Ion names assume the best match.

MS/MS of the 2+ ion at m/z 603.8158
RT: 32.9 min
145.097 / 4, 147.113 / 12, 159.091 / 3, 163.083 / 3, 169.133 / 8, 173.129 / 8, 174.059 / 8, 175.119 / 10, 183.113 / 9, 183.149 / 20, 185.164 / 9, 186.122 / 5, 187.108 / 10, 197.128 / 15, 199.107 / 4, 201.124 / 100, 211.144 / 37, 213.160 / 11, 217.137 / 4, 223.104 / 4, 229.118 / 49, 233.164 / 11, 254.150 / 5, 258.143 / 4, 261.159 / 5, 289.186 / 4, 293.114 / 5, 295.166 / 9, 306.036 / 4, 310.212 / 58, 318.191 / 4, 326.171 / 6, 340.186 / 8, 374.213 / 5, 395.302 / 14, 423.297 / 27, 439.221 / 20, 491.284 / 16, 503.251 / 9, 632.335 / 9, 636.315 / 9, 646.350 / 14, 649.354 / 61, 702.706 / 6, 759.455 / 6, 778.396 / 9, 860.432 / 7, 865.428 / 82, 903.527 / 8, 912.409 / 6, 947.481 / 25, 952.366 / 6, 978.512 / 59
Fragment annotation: [(147.11, "y1"), (439.22, "y3"), (649.35, "y5"), (778.40, "y6"), (865.43, "y7"), (978.51, "y8"), (229.12, "b2"), (258.14, "y2-H2O"), (201.12, "a2"), (183.15, "int(PL-CO)"), (211.14, "int(PL)"), (293.11, "int(YE)"), (340.19, "int(EPL)"), (503.25, "int(EPLY)")]
Candidate sequences:
- DLLSEPLYEK	99%
Formula: C55H87N11O19
Precursor error: -0.8 ppm
Explained intensity: 56%
Bonds covered: 6 of 9
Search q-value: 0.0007
Neutral mass: 1205.617 Da
Stretches of unproven order: D1-L2, P6-L7, Y8-E9

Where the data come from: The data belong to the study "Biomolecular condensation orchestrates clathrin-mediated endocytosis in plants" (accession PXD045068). The sample was taken from Arabidopsis thaliana. Sample conditions: strain: PSB-D; material: cell suspension culture. The proteins were cleaved with trypsin. MS used: Q Exactive.